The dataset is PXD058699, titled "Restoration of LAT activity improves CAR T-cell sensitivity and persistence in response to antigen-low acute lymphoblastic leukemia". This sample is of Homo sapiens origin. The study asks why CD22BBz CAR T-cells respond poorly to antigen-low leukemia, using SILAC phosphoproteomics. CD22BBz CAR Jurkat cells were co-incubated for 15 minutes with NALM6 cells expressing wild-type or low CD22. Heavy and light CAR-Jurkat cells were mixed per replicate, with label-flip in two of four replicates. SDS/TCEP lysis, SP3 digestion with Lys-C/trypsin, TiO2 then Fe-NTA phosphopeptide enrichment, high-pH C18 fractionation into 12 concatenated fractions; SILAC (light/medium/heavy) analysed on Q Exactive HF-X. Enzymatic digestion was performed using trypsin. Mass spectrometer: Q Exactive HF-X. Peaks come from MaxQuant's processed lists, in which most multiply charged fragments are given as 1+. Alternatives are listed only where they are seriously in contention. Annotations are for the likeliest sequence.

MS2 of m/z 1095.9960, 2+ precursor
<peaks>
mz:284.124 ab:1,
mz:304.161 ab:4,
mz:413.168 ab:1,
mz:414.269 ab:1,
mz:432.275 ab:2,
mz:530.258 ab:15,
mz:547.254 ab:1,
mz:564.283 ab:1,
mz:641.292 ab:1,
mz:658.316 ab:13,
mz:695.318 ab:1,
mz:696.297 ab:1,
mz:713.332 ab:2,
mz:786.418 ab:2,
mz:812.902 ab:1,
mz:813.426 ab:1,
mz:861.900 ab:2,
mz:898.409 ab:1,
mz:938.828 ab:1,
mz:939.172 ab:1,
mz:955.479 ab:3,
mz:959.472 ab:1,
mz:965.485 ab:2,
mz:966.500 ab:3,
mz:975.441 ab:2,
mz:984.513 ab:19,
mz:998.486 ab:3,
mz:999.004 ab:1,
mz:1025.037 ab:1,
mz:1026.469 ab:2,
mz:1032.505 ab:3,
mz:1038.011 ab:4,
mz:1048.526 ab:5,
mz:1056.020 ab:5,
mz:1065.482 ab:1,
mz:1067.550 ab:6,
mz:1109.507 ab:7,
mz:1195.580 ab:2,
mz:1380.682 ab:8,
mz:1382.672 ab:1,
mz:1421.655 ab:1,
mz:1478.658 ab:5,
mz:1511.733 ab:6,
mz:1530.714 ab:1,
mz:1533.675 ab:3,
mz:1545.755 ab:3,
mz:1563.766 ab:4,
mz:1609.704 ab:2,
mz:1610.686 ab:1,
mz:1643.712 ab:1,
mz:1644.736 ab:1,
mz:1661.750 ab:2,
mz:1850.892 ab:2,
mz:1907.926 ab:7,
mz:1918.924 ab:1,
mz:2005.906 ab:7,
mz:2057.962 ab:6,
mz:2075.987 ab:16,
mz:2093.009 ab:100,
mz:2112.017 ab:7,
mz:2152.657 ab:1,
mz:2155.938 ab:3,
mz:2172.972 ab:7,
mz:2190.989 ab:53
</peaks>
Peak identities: p (2190.989); y8 (984.513); y4 (530.258); y5 (658.316); y13-98 (1380.682); b12-98 (1109.507); y18-98 (1907.926); y18 (2005.906); y9-98 (1067.550); y14-98 (1511.733); y13 (1478.658); b16-98 (1563.766); y2 (304.161); b15 (1533.675); y8-18 (966.500); y17-98 (1850.892); y14 (1609.704); b7 (713.332); b16 (1661.750); y6 (786.418); y15^2 (861.900); b11 (1026.469); internal-GPE (284.124); b10 (898.409); b6-18 (564.283); y5-17 (641.292); b7-18 (695.318); y12 (1421.655); b7-17 (696.297)
ID: GQGPELMGGAQT[+79.9663]PTKQPEER, probability 99%
Modified residues: phosphorylation on T12
Mass error: -0.1 ppm
Intensity explained: 49%
Source protein: Apolipoprotein B receptor (APOBR, Q0VD83)
Location: 561-580
Precursor neutral mass: 2189.977 Da
Order not shown by the fragments: G1-Q2, G3-E5, G9-A10, P13-T14, P17-E18, E19-R20